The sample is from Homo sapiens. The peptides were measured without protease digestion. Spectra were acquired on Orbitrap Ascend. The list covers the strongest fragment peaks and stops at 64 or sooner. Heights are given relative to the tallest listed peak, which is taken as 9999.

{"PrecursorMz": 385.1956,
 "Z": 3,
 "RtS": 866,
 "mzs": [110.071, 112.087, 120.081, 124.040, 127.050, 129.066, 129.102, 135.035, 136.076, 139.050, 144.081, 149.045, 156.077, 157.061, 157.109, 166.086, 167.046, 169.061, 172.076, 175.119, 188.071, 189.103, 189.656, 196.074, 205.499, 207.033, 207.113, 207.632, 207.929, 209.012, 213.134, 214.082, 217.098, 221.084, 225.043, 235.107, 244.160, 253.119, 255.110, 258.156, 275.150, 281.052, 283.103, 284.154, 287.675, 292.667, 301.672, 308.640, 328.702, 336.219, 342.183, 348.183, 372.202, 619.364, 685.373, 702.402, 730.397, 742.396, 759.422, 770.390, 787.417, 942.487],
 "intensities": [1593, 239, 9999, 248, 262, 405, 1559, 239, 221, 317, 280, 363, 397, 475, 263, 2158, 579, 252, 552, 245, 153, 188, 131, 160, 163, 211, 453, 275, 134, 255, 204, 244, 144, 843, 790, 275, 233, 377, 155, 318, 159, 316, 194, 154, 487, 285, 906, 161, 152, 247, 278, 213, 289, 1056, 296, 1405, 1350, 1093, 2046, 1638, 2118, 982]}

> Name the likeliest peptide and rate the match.
#1 RTRTSQGNSF	almost certain, 99%

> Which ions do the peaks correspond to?
112.087 → immonium R-NH3
120.081 → immonium F
166.086 → y1+
207.632 → b3++
235.107 → y2-H2O+
253.119 → y2+
258.156 → b2+
292.667 → b5-H2O++
301.672 → b5++
702.402 → a6+
730.397 → b6+
759.422 → a7+
770.390 → b7-NH3+
787.417 → b7+

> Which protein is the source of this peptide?
1-phosphatidylinositol 4,5-bisphosphate phosphodiesterase beta-3 (PLCB3, Q01970), residues 763 to 772.

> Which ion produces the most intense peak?
The peak at m/z 120.081 is immonium F: the immonium ion of phenylalanine.

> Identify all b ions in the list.
b2, b3, b5, b6 and b7.